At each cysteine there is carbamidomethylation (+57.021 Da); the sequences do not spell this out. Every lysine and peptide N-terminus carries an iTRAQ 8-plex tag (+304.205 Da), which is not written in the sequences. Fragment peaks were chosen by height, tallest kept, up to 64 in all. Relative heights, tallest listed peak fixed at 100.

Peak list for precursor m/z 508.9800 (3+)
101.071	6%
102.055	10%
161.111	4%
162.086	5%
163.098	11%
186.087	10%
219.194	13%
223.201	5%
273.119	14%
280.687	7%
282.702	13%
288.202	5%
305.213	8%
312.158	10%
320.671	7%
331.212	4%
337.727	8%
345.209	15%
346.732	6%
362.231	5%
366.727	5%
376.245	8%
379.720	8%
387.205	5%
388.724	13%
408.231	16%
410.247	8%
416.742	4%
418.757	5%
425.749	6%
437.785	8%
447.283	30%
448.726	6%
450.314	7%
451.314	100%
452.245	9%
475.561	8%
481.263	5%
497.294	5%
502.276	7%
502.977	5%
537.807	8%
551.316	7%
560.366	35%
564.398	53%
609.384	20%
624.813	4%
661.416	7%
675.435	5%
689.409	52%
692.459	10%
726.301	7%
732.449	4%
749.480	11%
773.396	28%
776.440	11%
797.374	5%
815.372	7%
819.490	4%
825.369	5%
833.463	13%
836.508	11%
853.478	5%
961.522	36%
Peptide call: AALESGQLK [high, 99%]
Modified residues: only the fixed ones | Elemental formula: C53[13C]14H117N17[15N]2O20 | Calculated monoisotopic mass: 1523.9133 Da | Matched intensity: 61% | Cleavages seen: 8 of 8 | Taxon: Phaeodactylum tricornutum | Observed mass: 1523.918 Da | Order not fixed by the main ion series: none
Labelled peaks:
| m/z | ion |
|---|---|
| 451.314 | y1 +K |
| 564.398 | y2 +L |
| 282.702 | y2(2+) |
| 692.459 | y3 +Q |
| 346.732 | y3(2+) |
| 749.480 | y4 +G |
| 836.508 | y5 +S |
| 418.757 | y5(2+) |
| 376.245 | b1 +A |
| 447.283 | b2 +A |
| 560.366 | b3 +L |
| 689.409 | b4 +E |
| 776.440 | b5 +S |
| 833.463 | b6 +G |
| 961.522 | b7 +Q |
| 675.435 | y3-17 |
| 732.449 | y4-17 |
| 366.727 | y4-17(2+) |
| 819.490 | y5-17 |
| 410.247 | y5-17(2+) |
| 661.416 | a4 |
| 502.977 | p-18(3+) |
| 186.087 | int GQ |
| 273.119 | int SGQ |
| 101.071 | immonium Q |
| 102.055 | immonium E |
| 305.213 | cleaved tag |

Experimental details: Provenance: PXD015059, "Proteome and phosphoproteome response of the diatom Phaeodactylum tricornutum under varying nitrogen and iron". Biological source: Phaeodactylum tricornutum. The sample: material: cells. Proteolysis was carried out with trypsin. Measurements were performed with LTQ Orbitrap Velos as the instrument.